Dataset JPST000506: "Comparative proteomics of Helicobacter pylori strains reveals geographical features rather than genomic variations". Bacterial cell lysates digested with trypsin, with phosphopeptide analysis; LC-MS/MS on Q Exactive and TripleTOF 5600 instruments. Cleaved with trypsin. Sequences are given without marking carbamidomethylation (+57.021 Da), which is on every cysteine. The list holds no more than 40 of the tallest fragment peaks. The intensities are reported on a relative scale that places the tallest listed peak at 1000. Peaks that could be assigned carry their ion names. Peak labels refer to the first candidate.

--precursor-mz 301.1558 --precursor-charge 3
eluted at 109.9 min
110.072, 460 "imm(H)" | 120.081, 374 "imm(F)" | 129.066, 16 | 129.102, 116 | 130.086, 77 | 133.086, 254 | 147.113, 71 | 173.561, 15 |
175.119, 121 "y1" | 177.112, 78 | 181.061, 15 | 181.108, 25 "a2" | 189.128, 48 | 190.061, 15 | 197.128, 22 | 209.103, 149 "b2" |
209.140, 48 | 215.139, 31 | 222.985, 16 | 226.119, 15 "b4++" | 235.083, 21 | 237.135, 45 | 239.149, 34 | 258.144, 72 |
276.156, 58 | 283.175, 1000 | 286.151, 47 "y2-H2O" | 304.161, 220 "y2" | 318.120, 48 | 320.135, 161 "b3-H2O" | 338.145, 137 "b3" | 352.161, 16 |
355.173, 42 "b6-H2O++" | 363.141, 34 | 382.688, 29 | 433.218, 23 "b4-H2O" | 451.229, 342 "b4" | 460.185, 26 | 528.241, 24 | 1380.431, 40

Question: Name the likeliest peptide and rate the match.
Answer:
- HAEIFER [98%]

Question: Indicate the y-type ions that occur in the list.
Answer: y1 and y2.

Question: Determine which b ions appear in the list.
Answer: b2, b3 and b4.

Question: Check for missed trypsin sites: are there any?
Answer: Zero missed sites.